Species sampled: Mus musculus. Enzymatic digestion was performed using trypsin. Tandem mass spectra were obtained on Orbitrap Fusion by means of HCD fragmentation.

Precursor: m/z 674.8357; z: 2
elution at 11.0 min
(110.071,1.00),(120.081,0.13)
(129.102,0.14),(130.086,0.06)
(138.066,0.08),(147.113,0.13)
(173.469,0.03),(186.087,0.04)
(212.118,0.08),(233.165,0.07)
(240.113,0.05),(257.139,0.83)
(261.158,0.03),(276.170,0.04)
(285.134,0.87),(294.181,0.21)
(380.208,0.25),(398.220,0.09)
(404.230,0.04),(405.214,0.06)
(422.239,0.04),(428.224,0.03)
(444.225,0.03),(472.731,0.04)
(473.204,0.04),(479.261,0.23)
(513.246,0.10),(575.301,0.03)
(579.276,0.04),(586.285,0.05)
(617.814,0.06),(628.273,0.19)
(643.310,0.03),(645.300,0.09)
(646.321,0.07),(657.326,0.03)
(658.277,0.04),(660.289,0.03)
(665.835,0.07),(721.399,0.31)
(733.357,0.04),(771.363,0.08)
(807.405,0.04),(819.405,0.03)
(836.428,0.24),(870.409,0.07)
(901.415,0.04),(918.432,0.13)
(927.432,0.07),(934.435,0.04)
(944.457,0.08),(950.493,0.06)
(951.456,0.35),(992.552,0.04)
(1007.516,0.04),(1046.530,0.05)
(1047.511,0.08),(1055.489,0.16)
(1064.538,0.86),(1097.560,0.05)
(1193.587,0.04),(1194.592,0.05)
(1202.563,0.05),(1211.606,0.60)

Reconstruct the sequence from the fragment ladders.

The precursor ion (m/z 674.8357, charge 2+) has a neutral mass of 1347.657 Da.

With water plus a proton (19.018) as the starting point, the y ladder from the C-terminus reads:
y1 147.113: +128.095 = K
y2 294.181: +147.068 = F
y3 422.239: +128.058 = Q
y4 479.261: +57.022 = G
y? 721.399: +242.138 = a gap that may be E + L/I, or K + N (this step gives no order)
y? 836.428: +115.029 = D
y? 951.456: +115.028 = D
y? 1064.538: +113.082 = L/I
y? 1211.606: +147.068 = F
Whole peptide (MH+) minus the last y ion: 137.06 = H

Series: b; read from: N-terminus; start: a proton (1.007):
b2 285.134: +284.127 = a gap that may be F + H (this step gives no order)
b3 398.220: +113.086 = L/I
b4 513.246: +115.026 = D
b5 628.273: +115.027 = D
b? 870.409: +242.136 = a gap that may be E + L/I, or K + N (this step gives no order)
b? 927.432: +57.023 = G
b? 1055.489: +128.057 = Q
b? 1202.563: +147.074 = F
Remainder from the last b ion to MH+ minus water: 128.09 = K

These steps get as far as HFLDD{242.136}GQFK, leaving the gaps open. L = Leu or Ile.

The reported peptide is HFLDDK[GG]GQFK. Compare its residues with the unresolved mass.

K[GG] weighs 242.138, for the gap of 242.136.
The whole peptide comes to 1347.657 Da, against 1347.657 measured.

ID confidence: 0.99
Interpreted peaks:
- 110.071: imm H
- 120.081: imm F
- 129.102: y1-H2O
- 130.086: y1-NH3
- 147.113: y1
- 186.087: int GQ
- 233.165: int FL-CO
- 257.139: a2
- 261.158: int FL
- 276.170: y2-H2O
- 285.134: b2
- 294.181: y2
- 380.208: b3-H2O
- 398.220: b3
- 404.230: y3-H2O
- 405.214: y3-NH3
- 422.239: y3
- 428.224: int K[GG]GQ
- 479.261: y4
- 513.246: b4
- 586.285: int LDDK[GG]
- 628.273: b5
- 665.835: precursor-H2O²⁺
- 721.399: y5
- 819.405: y6-NH3
- 836.428: y6
- 870.409: b6
- 927.432: b7
- 934.435: y7-NH3
- 951.456: y7
- 1046.530: y8-H2O
- 1047.511: y8-NH3
- 1055.489: b8
- 1064.538: y8
- 1193.587: y9-H2O
- 1194.592: y9-NH3
- 1202.563: b9
- 1211.606: y9